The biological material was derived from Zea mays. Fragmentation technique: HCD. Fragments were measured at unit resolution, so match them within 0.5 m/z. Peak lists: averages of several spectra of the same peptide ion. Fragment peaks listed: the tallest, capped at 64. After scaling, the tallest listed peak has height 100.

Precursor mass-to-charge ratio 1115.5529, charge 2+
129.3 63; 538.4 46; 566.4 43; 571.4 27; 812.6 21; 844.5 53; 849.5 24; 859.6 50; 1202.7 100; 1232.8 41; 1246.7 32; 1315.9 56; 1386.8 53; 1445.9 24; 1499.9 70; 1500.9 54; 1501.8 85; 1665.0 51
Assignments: a5 (538.4), b5 (566.4), b7 (844.5), y8 (859.6), y11 (1202.7), y12 (1315.9), y13 (1386.8), y14 (1501.8), y15 (1665.0)
ID: AIDEHYDAIVEDLLVQSGSR (0.90)
Calculated mass: 2229.0913 Da
Matched intensity: 60%
Bonds covered: 6 of 19
Order not fixed by the main ion series: A1-H5, V10-D12, L13-R20